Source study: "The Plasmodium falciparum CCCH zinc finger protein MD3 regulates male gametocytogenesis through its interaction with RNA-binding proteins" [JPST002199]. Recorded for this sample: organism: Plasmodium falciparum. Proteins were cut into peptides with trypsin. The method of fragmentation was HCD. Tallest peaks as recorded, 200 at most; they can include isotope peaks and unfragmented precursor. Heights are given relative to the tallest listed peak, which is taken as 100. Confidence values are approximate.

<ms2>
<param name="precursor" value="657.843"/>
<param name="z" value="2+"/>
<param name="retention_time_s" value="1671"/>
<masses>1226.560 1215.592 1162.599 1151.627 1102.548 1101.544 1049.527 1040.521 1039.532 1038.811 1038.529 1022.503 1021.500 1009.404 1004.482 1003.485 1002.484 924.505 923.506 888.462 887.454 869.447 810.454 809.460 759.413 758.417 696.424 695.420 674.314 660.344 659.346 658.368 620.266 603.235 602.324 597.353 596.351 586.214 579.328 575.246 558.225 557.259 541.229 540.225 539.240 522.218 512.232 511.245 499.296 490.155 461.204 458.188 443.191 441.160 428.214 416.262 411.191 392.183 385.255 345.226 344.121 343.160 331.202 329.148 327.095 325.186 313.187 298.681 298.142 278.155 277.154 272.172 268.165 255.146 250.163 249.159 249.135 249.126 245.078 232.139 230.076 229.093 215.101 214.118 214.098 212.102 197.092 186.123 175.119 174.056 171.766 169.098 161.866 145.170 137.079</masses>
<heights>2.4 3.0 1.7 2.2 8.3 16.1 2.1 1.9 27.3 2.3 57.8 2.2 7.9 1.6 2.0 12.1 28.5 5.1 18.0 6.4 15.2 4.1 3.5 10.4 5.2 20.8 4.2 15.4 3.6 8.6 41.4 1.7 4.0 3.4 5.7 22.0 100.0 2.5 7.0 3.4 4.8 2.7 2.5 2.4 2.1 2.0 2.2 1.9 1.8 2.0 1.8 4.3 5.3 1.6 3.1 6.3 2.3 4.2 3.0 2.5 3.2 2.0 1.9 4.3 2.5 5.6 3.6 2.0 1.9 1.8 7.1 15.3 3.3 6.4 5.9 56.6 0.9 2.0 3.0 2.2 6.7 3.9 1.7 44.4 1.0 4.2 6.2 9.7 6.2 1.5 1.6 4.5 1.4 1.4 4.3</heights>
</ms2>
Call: YIDNNVPNLPR, firm
PTMs: none | Monoisotopic mass: 1313.6728 Da | Share of listed intensity explained: 55% | Bonds covered: 10 of 10 | Order not fixed by the main ion series: none
What each peak is: 596.351 [y5] | 1038.529 [y9] | 249.159 [a2] | 1039.532 [y9 13C] | 597.353 [y5 13C] | 923.506 [y8] | 695.420 [y6] | 272.172 [y2] | 809.460 [y7] | 1021.500 [y9-NH3] | 277.154 [b2] | 579.328 [y5-NH3] | 230.076 [int(DN)] | 255.146 [y2-NH3] | 175.119 [y1] | 250.163 [a2 13C] | 325.186 [int(PNL)] | 443.191 [int(DNNV)] | 924.505 [y8 13C] | 392.183 [b3] | 212.102 [int(PN)] | 696.424 [y6 13C] | 620.266 [b5] | 229.093 [int(NN)] | 603.235 [b5-NH3] | 344.121 [int(DNN)] | 385.255 [y3] | 1022.503 [y9-NH3 13C] | 1151.627 [y10] | 343.160 [int(IDN)] | 298.681 [y5++] | 499.296 [y4] | 278.155 [b2 13C]
Apparently also in the isolation window: VNVDEVGGEALGR [z=2] - 214.118 [b2] | 232.139 [y2] | 313.187 [b3] | 345.226 [y3] | 416.262 [y4] | 428.214 [b4] | 557.259 [b5] | 602.324 [y6] | 659.346 [y7] | 758.417 [y8] | 887.454 [y9] | 1002.484 [y10] | 1215.592 [y12]